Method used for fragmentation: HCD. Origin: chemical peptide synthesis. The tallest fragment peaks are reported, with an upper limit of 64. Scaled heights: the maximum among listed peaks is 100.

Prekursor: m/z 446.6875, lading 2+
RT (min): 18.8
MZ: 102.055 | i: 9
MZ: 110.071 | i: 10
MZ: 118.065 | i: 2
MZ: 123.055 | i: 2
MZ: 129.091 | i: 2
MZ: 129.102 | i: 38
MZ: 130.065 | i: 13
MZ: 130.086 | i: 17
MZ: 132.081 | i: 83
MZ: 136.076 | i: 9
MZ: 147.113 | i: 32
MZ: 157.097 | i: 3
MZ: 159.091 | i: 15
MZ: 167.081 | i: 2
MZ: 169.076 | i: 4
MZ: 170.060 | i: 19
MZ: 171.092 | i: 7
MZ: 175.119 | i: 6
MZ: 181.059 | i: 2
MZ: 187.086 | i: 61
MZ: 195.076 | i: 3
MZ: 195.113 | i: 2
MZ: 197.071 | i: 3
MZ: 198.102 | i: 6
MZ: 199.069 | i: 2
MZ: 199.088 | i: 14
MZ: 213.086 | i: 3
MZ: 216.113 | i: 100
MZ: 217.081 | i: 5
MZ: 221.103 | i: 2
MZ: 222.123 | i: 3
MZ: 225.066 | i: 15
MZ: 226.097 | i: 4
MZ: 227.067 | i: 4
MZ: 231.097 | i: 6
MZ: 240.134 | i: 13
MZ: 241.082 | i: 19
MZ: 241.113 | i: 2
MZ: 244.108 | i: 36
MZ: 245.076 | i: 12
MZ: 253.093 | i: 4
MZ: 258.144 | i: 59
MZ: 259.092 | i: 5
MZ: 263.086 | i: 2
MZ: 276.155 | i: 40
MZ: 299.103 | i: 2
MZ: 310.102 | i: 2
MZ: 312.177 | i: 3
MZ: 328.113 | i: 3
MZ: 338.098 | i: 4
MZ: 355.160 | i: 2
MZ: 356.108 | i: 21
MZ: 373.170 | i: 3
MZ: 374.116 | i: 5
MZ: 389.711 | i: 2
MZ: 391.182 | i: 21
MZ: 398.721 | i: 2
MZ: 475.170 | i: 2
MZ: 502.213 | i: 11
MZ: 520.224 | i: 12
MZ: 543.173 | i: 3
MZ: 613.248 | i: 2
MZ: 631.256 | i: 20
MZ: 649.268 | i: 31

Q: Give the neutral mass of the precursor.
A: Taking the proton mass 1.00728 off the m/z and then multiplying by 2 gives 891.360 Da.

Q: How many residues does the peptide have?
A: Residue count: 7.

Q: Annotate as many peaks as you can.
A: Imm-E = 102.055, y1-H2O = 129.102, y1-NH3 = 130.086, y1 = 147.113, Imm-W = 159.091, a2 = 216.113, ED-CO internal = 217.081, b2-H2O = 226.097, ED-H2O internal = 227.067, EE-CO internal = 231.097, EE-H2O internal = 241.082, b2 = 244.108, ED internal = 245.076, y2-H2O = 258.144, EE internal = 259.092, y2 = 276.155, EED-H2O internal = 356.108, y3-H2O = 373.170, EED internal = 374.116, y3 = 391.182, y4-H2O = 502.213, y4 = 520.224, y5-H2O = 631.256, y5 = 649.268

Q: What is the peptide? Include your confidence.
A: GWEEDEK
Conf.: very high, 99%

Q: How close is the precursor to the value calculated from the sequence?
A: From the calculated m/z, 446.6878, an error of -0.6 ppm follows.